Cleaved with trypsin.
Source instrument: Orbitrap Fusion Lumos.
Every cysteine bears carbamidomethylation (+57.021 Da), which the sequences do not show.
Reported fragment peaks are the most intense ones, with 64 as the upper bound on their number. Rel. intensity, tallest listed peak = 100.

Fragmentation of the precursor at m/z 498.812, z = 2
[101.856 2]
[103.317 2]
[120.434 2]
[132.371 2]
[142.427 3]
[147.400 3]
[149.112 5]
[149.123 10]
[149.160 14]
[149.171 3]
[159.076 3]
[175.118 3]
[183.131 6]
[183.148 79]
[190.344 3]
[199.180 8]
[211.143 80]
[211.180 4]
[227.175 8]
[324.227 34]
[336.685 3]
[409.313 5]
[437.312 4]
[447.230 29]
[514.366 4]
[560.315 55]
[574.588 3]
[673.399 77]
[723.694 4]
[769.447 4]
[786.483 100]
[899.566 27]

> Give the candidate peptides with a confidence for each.
PLIILANSR 99%

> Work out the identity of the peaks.
y1: 175.118
y4: 447.230
y5: 560.315
y6: 673.399
y7: 786.483
y8: 899.566
b2: 211.143
b3: 324.227
b4: 437.312
a2: 183.148
LI-CO internal: 199.180
LI internal: 227.175

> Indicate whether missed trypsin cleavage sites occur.
Missed cleavages: none.

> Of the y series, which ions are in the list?
y1, y4, y5, y6, y7 and y8.

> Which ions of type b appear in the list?
b2, b3 and b4.

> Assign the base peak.
The peak at m/z 786.483 is y7: the last 7 residues (IILANSR), charge 1+.